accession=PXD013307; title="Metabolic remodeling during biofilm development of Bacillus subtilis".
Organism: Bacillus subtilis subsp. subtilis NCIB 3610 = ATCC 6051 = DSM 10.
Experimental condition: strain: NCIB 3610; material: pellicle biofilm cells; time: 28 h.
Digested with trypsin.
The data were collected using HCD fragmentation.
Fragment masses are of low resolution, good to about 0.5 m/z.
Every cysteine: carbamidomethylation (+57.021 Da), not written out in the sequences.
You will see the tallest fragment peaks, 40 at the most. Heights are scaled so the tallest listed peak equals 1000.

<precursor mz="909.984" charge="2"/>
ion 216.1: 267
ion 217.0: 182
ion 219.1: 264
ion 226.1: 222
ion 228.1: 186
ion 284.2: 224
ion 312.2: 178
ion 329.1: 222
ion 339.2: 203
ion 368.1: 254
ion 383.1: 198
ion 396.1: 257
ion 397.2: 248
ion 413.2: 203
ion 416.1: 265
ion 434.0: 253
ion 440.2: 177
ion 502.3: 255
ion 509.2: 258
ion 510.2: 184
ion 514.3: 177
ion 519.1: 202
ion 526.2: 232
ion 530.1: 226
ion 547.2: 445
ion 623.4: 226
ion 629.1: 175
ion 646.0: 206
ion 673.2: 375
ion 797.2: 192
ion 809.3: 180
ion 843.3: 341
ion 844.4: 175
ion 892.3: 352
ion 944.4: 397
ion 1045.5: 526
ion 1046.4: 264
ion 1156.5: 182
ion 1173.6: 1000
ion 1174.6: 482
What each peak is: 526.2 is y4, 673.2 is y5 +F, 843.3 is y7 +GI, 944.4 is y8 +T, 1045.5 is y9 +T, 1173.6 is y10 +Q, 219.1 is b2 +AF, 434.0 is b4 +TN, 547.2 is b5 +I, 509.2 is y4-NH3, 514.3 is y9-H2O++, 1156.5 is y10-NH3, 416.1 is b4-H2O, 530.1 is b5-NH3, 629.1 is b6-NH3, 519.1 is a5, 844.4 is y7 isotope, 1046.4 is y9 isotope, 1174.6 is y10 isotope
Sequence: AFTNIVQTTGIFGFFR
Estimated confidence: near certain, 99%
Other contenders: none found
Calculated mass: 1817.9465 Da
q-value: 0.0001
Species: Bacillus subtilis
Observed mass: 1817.953 Da